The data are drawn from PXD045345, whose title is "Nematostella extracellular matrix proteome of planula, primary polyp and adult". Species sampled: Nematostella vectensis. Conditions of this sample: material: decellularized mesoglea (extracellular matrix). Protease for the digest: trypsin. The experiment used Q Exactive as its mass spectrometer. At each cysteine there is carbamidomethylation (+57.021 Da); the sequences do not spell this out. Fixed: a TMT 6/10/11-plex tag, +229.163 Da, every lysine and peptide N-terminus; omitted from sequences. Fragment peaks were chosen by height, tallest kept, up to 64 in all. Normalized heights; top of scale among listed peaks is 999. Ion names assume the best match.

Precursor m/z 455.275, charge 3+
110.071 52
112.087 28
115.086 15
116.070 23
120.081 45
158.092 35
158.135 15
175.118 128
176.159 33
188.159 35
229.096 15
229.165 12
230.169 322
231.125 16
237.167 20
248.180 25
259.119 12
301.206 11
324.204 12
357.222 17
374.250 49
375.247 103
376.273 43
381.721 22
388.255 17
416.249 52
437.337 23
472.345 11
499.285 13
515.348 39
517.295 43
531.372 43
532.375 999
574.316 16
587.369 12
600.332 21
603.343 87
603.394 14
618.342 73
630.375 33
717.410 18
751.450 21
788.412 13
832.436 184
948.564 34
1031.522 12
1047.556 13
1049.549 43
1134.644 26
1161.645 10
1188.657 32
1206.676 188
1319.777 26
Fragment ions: y1 = 175.118 | y2 = 532.375 | y3++ = 324.204 | y6 = 948.564 | b1 = 416.249 | b2 = 517.295 | b3 = 618.342 | b4 = 717.410 | b5 = 832.436 | y1-NH3 = 158.092 | y2-NH3 = 515.348 | y3-NH3 = 630.375 | b2-H2O = 499.285 | b3-H2O = 600.332 | a1 = 388.255 | immonium R-NH3 = 112.087 | whole tag = 230.169
Putative peptide: WTTVDKR
Confidence: 0.99
Competing matches: n/a
Modified residues: only the fixed ones
Elemental formula: C56[13C]8H104N14[15N]2O16
Theoretical neutral mass: 1362.8025 Da
Intensity explained: 64%
Bond coverage: 6 of 6
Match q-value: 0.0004
Neutral mass: 1362.803 Da